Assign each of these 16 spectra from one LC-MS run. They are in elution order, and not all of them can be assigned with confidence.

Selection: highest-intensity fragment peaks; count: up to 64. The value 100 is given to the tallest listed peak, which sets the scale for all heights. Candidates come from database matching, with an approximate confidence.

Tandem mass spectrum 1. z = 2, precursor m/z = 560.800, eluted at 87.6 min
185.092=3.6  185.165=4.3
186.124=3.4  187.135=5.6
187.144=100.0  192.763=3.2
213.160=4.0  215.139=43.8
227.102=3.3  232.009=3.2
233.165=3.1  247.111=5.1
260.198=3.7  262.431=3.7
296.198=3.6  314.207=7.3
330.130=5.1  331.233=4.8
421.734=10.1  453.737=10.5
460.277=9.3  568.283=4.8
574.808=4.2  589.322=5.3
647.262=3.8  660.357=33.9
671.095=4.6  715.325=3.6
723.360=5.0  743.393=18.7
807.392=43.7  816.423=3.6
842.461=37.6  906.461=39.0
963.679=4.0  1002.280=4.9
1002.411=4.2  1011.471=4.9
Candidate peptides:
* TLVM[Oxidation]AEEALK	very high
Modifications: oxidation on M4 | Formula: C48H85N11O17S | Calculated monoisotopic mass: 1119.5846 Da | Protein: Small ribosomal subunit protein uS2 (rpsB, Q8KBK6) | Protein positions: 47-56 | Residues the ladder does not order: T1-L2, L9-K10
Peak annotations: {"y2": 260.198, "y3": 331.233, "y4": 460.277, "y5": 589.322, "y6": 660.357, "y7": 807.392, "y8": 906.461, "y8 2+": 453.737, "b2": 215.139, "b3": 314.207, "y7-CH4SO": 743.393, "y8-CH4SO": 842.461, "y8-CH4SO 2+": 421.734, "b3-H2O": 296.198, "a2": 187.144, "internal LV-CO": 185.165, "internal LV": 213.160, "internal VM[Oxidation]": 247.111, "internal AEE": 330.130}

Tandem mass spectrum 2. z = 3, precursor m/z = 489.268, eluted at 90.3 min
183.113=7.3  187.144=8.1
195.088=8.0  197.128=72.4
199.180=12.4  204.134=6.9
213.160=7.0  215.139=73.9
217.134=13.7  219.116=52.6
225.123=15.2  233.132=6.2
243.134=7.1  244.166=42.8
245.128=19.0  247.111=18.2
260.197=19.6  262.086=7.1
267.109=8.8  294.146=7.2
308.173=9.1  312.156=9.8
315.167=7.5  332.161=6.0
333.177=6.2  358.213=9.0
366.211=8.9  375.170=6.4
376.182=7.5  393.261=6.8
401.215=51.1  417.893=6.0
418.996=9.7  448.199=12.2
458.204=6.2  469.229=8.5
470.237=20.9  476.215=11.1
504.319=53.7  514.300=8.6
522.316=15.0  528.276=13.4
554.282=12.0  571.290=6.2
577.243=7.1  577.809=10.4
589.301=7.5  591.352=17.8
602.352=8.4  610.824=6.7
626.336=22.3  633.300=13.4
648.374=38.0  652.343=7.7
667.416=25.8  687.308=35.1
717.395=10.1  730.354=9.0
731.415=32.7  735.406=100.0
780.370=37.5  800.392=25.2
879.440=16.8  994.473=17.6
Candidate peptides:
* LTPVFDRDHPIR	high
Modifications: none | Formula: C66H104N20O18 | Calculated monoisotopic mass: 1464.7837 Da | Protein: Type III restriction enzyme, res subunit (CT1730, Q8KBQ4) | Protein positions: 791-802 | Residues the ladder does not order: L1-T2, F5-D8, H9-R12
Peak annotations: {"y4": 522.316, "y8 2+": 528.276, "y9 2+": 577.809, "y10 2+": 626.336, "y10 3+": 417.893, "b2": 215.139, "b2-H2O": 197.128, "a2": 187.144}
Probably co-isolated: ELSGSPFIK (2+, m/z 489.27): b2 243.134, y2 260.197, y4 504.319, y5 591.352, y6 648.374, y7 735.406

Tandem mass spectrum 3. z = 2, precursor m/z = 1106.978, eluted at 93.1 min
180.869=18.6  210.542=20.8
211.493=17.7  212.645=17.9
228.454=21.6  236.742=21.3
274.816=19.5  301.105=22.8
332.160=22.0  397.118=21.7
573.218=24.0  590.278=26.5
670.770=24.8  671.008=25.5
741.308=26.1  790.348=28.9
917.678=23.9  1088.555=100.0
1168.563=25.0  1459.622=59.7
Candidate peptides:
* YSVM[Oxidation]LGSPEDQAEAEADADAK	low
Peak annotations: {"y6": 590.278, "y8": 790.348, "y14": 1459.622, "b3-H2O": 332.160}

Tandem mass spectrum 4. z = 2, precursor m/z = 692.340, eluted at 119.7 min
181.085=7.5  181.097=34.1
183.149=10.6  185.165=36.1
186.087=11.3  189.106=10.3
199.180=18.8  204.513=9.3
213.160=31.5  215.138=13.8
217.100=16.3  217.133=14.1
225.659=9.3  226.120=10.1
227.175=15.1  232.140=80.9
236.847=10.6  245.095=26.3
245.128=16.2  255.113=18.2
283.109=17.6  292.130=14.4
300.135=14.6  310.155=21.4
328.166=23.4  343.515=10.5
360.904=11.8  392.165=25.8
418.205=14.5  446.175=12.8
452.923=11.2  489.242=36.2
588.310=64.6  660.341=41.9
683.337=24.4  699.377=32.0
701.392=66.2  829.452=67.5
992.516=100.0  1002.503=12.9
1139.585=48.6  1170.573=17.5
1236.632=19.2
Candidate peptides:
* M[Oxidation]PFYQIVAADGR	very high
Modifications: oxidation on M1 | Formula: C62H94N16O18S | Calculated monoisotopic mass: 1382.6653 Da | Protein: Small ribosomal subunit protein bS16 (rpsP, Q8KD88) | Protein positions: 14-25 | Residues the ladder does not order: A9-D10, G11-R12
Peak annotations: {"y2": 232.140, "y4": 418.205, "y5": 489.242, "y6": 588.310, "y7": 701.392, "y8": 829.452, "y9": 992.516, "y10": 1139.585, "y11": 1236.632, "b2": 245.095, "b3": 392.165, "b2-CH4SO": 181.097, "b3-CH4SO": 328.166, "a2": 217.100, "p-CH4SO 2+": 660.341, "p-H2O 2+": 683.337, "internal IV-CO": 185.165, "internal IV": 213.160, "internal PF-CO": 217.133, "internal PF": 245.128, "internal YQ": 292.130}

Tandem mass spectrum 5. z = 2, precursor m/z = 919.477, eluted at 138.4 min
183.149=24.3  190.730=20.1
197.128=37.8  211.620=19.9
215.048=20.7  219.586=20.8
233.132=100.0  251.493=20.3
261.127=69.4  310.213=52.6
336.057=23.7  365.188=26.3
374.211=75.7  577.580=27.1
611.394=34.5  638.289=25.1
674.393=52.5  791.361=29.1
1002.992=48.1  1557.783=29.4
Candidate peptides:
* M[Oxidation]ILPINTYSDPVLAM[Oxidation]K	high
Modifications: oxidation on M1 and oxidation on M15 | Formula: C82H136N18O25S2 | Calculated monoisotopic mass: 1836.9365 Da | Protein: Peptide deformylase (def, Q8KCG7) | Protein positions: 1-16 | Residues the ladder does not order: M1-I2, P4-D10, P11-L13, A14-K16
Peak annotations: {"y3": 365.188, "y6": 674.393, "b2": 261.127, "b3": 374.211, "b2-CH4SO": 197.128, "b3-CH4SO": 310.213, "a2": 233.132}

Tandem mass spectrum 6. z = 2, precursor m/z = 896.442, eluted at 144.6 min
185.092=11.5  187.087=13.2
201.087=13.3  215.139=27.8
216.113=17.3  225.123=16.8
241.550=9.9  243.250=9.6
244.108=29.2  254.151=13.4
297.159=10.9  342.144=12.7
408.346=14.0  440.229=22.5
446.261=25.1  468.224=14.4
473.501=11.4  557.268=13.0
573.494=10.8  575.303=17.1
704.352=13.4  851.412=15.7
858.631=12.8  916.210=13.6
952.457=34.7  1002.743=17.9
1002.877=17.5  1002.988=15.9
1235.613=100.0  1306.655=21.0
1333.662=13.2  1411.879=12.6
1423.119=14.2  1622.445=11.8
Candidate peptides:
* ELGWAPSVTFEEGLEK	high
Modifications: none | Formula: C82H122N18O27 | Calculated monoisotopic mass: 1790.8727 Da | Protein: dTDP-glucose 4,6-dehydratase (rfbB, Q8KFL8) | Protein positions: 303-318 | Residues the ladder does not order: E1-W4, P6-V8, G13-K16
Peak annotations: {"y4": 446.261, "y5": 575.303, "y6": 704.352, "y7": 851.412, "y8": 952.457, "y11": 1235.613, "y12": 1306.655, "b5": 557.268, "b2-H2O": 225.123, "b4-H2O": 468.224, "a2": 215.139, "internal PS": 185.092, "internal GW-CO": 216.113, "internal GW": 244.108}

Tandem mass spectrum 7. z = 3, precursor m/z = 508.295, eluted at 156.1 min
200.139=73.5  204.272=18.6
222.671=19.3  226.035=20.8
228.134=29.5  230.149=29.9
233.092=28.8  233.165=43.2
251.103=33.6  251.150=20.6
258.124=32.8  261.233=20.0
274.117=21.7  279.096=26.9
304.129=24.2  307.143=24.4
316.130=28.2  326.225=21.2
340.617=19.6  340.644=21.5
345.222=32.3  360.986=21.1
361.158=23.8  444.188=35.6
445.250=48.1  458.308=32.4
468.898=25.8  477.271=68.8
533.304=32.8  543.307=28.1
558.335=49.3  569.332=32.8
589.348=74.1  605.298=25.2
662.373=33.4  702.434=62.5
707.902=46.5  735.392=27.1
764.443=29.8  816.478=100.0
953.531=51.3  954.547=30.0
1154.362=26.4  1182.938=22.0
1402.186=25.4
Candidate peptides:
* AKWAIHNIMLGLR	very high
Modifications: none | Formula: C70H115N21O15S | Calculated monoisotopic mass: 1521.8602 Da | Protein: Hemagglutinin-related protein (CT0068, Q8KGA0) | Protein positions: 194-206 | Residues the ladder does not order: A1-K2, A4-I5, G11-R13
Peak annotations: {"y3": 345.222, "y4": 458.308, "y5": 589.348, "y6": 702.434, "y7": 816.478, "y8": 953.531, "y8 2+": 477.271, "y10 2+": 569.332, "y11 2+": 662.373, "b2": 200.139}

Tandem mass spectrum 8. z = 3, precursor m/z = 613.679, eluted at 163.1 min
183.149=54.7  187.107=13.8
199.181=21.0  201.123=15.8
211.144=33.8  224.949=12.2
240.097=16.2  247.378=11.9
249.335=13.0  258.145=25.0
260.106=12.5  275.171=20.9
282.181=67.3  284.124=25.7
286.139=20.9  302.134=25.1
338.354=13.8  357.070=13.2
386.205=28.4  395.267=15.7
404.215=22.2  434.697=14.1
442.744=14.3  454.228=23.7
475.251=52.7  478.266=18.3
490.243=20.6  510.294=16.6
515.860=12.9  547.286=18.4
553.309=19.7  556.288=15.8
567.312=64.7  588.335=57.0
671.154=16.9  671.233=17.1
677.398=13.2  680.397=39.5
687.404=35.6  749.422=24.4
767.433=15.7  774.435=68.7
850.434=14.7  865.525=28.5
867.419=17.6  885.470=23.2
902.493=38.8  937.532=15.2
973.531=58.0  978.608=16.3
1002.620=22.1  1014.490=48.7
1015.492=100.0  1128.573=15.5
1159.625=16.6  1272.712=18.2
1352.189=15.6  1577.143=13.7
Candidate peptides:
* VADPALISVAQSVLAEQK	very high
Modifications: none | Formula: C81H139N21O27 | Calculated monoisotopic mass: 1838.0149 Da | Protein: DUF1015 domain-containing protein (CT0137, Q8KG31) | Protein positions: 185-202 | Residues the ladder does not order: V1-D3, P4-A5, Q17-K18
Peak annotations: {"y2": 275.171, "y3": 404.215, "y4": 475.251, "y5": 588.335, "y6": 687.404, "y7": 774.435, "y8": 902.493, "y9": 973.531, "y11": 1159.625, "y12": 1272.712, "b3": 286.139, "b5": 454.228, "b6": 567.312, "b7": 680.397, "b8": 767.433, "b10": 937.532, "y3-H2O": 386.205, "y8-NH3": 885.470, "y8-H2O 2+": 442.744, "y9-H2O 2+": 478.266, "b8-H2O": 749.422, "a3": 258.145, "internal SV": 187.107, "internal IS": 201.123, "internal PAL": 282.181, "internal ADP": 284.124, "internal PALI": 395.267}

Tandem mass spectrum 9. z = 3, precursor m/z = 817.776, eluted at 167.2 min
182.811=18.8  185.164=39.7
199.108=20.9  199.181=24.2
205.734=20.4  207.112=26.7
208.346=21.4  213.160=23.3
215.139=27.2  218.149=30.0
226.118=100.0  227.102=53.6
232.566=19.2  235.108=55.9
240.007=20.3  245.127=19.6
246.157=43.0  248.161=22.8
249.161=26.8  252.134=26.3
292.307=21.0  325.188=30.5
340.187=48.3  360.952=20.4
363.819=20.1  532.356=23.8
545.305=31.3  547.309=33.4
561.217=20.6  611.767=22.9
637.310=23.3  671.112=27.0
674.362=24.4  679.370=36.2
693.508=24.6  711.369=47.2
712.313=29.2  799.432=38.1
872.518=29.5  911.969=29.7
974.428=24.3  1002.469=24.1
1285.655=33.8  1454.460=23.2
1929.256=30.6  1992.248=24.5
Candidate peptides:
* YALGSVLNHVM[Oxidation]LHQTIIGLEAR	low
Peak annotations: {"y2": 246.157, "y5": 545.305, "y8": 872.518, "b2": 235.108, "a2": 207.112}

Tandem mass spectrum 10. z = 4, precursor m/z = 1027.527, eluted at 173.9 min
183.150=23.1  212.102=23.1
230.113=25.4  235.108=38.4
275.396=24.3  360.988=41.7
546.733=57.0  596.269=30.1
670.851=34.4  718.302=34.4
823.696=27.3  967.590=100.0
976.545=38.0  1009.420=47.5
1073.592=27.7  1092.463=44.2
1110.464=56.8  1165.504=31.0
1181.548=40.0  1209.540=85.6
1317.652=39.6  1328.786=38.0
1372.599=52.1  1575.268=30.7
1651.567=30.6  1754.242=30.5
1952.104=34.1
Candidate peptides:
* ETDRTDYQTVYASQTGAVVAPM[Oxidation]AGLHFTIPLLQQLQK	low
Peak annotations: {"y8": 967.590, "y11": 1328.786, "b6": 718.302, "b8": 1009.420, "b9": 1110.464, "b10": 1209.540, "b11": 1372.599, "b9-H2O": 1092.463, "b9-H2O 2+": 546.733, "b10-H2O 2+": 596.269, "internal QT-H2O": 212.102, "internal QT": 230.113, "internal YA": 235.108}

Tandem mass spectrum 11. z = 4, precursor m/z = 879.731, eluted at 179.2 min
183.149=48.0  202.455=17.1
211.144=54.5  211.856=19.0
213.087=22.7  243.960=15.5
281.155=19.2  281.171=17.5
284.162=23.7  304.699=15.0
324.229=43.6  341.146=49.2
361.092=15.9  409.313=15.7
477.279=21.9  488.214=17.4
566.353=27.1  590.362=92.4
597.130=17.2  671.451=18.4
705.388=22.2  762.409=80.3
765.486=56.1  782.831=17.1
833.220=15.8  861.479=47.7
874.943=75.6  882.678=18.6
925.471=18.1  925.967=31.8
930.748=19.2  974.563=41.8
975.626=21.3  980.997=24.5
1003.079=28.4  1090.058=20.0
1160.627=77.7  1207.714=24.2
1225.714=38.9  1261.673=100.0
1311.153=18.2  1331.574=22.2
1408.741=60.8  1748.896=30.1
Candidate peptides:
* AKPLILEPIYSLTVQTPDQFTGEIVGDISSKR	high
Modifications: none | Formula: C159H259N39O50 | Calculated monoisotopic mass: 3514.8923 Da | Protein: Elongation factor G (fusA-2, Q8KG26) | Protein positions: 594-625 | Residues the ladder does not order: A1-E7, P8-I9, Y10-S11, L12-Q15, P17-Q19, G22-E23, S29-R32
Peak annotations: {"y4": 477.279, "y5": 590.362, "y6": 705.388, "y7": 762.409, "y8": 861.479, "y9": 974.563, "y11": 1160.627, "y12": 1261.673, "y13": 1408.741, "y16": 1748.896, "y16 2+": 874.943, "y17 2+": 925.471, "b7": 765.486, "b9": 975.626, "b11": 1225.714, "b11-H2O": 1207.714, "internal PL-CO": 183.149, "internal PL": 211.144, "internal PD": 213.087, "internal PLI": 324.229, "internal PDQ": 341.146, "internal PDQF": 488.214, "internal PLILE": 566.353, "y17 2+ iso1": 925.967}

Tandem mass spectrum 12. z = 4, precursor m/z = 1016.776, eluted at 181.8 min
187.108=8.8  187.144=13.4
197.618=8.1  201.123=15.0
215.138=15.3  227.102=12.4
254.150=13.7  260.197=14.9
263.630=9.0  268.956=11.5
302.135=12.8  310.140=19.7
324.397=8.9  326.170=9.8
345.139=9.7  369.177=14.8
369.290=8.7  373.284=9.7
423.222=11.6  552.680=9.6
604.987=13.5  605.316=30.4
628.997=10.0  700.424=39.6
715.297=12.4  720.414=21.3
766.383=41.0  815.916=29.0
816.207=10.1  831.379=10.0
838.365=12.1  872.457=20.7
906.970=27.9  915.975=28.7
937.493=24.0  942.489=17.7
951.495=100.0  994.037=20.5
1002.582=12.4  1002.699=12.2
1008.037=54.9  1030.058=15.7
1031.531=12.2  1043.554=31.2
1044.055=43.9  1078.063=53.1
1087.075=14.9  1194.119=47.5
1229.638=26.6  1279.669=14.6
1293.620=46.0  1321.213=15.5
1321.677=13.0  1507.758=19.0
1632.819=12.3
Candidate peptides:
* GPNRPVVPEQDRADVLSALASVDAVTLFDDDTPETLIK	high
Modifications: none | Formula: C177H287N47O62 | Calculated monoisotopic mass: 4063.0750 Da | Protein: D-glycero-beta-D-manno-heptose 1-phosphate adenylyltransferase (CT0209, Q8KFW1) | Protein positions: 68-105 | Residues the ladder does not order: G1-V7, P8-D14, V22-D23, T26-L27, F28-D29, D30-T32, P33-T35, I37-K38
Peak annotations: {"y2": 260.197, "y3": 373.284, "y3 2+": 187.144, "y6": 700.424, "y9": 1031.531, "y11": 1293.620, "y13": 1507.758, "b7": 720.414, "b14 2+": 766.383, "b15 2+": 815.916, "b16 2+": 872.457, "b17 2+": 915.975, "b18 2+": 951.495, "b19 2+": 1008.037, "b20 2+": 1043.554, "b21 2+": 1087.075, "b23 2+": 1194.119, "b24 2+": 1229.638, "b17-H2O 2+": 906.970, "b18-H2O 2+": 942.489, "b21-H2O 2+": 1078.063, "internal SV": 187.108, "internal LS": 201.123, "internal TL": 215.138, "internal PE": 227.102, "internal SVD": 302.135, "internal VPE": 326.170, "b20 2+ iso1": 1044.055}

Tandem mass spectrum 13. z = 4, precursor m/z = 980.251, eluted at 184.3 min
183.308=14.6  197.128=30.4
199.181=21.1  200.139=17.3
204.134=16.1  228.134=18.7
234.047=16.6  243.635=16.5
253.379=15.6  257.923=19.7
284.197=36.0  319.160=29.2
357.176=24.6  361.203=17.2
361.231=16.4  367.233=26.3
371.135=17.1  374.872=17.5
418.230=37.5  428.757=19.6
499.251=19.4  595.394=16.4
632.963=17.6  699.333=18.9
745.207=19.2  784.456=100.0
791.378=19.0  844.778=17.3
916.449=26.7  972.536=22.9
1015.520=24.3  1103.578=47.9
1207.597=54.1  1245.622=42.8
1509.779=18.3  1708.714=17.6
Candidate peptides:
* AVIAAENIEAEVQKVEDMQQIVSYGVMSTPGLVVDGK	low
Peak annotations: {"y2": 204.134, "y3": 319.160, "y4": 418.230, "y8": 784.456, "y10": 972.536, "y11": 1103.578, "b3": 284.197, "internal ENI": 357.176, "internal PGLV": 367.233}

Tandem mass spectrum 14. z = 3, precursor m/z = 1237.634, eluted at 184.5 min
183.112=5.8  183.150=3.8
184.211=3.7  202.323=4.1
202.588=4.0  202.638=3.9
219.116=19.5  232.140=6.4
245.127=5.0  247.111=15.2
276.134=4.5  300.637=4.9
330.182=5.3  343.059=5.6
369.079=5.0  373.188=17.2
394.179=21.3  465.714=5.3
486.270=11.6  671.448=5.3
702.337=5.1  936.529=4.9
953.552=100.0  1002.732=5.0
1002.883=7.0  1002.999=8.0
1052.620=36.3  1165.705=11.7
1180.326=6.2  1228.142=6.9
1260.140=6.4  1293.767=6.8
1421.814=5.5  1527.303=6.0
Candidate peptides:
* M[Oxidation]VFSNPFQLIGYAADM[Oxidation]GKDTAQQIVPGVQNLIGR	low
Peak annotations: {"y2": 232.140, "y9": 953.552, "y10": 1052.620, "y11": 1165.705, "y12": 1293.767, "y13": 1421.814, "b2": 247.111, "b3": 394.179, "y9-NH3": 936.529, "b2-CH4SO": 183.112, "b3-CH4SO": 330.182, "a2": 219.116, "internal PF": 245.127, "internal FQ": 276.134, "internal PFQ": 373.188, "internal PFQL": 486.270}

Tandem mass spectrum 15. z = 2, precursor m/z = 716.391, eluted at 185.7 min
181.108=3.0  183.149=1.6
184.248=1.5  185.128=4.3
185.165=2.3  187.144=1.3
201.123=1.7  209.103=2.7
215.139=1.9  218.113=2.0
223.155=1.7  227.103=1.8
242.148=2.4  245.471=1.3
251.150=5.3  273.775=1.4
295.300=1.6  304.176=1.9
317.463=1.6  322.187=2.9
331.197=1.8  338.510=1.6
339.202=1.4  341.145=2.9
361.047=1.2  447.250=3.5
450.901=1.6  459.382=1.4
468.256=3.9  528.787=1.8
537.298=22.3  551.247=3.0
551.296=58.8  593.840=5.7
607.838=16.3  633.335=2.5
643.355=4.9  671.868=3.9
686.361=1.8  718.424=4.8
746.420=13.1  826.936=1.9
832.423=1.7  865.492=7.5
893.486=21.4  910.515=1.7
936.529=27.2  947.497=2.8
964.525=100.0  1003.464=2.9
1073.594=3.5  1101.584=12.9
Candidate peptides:
* RLFESLFAHLAGA	very high
Modifications: none | Formula: C67H102N18O17 | Calculated monoisotopic mass: 1430.7670 Da | Protein: Phosphoribosylformylglycinamidine synthase subunit PurQ (purQ, Q8KCS5) | Protein positions: 222-234 | Residues the ladder does not order: R1-S5
Peak annotations: {"y3": 218.113, "y4": 331.197, "y5": 468.256, "y7": 686.361, "b5": 633.335, "b6": 746.420, "b7": 893.486, "b7 2+": 447.250, "b8": 964.525, "b9": 1101.584, "b9 2+": 551.296, "b10 2+": 607.838, "b11 2+": 643.355, "b12 2+": 671.868, "b8-NH3": 947.497, "a6": 718.424, "a7": 865.492, "a8": 936.529, "a9": 1073.594, "internal AH-CO": 181.108, "internal LA": 185.128, "internal SL": 201.123, "internal AH": 209.103, "internal HL-CO": 223.155, "internal LAG": 242.148, "internal HL": 251.150, "internal AHL": 322.187}

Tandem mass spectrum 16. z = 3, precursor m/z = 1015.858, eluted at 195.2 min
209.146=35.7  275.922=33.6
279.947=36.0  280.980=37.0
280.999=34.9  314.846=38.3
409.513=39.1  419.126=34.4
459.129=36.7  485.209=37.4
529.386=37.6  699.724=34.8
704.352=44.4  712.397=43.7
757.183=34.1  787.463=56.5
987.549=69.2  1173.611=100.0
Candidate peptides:
* RDDVLLMQDAGFDAVLIGEGLLASEELR	low
Peak annotations: {"y6": 704.352, "y9": 987.549, "y11": 1173.611, "b6": 712.397}

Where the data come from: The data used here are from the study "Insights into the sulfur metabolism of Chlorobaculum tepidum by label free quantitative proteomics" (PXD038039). Sample organism: Chlorobaculum tepidum TLS. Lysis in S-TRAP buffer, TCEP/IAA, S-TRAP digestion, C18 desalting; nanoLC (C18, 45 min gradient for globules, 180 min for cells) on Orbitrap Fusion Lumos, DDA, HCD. The peptides result from digestion with trypsin. Spectra were acquired by HCD fragmentation.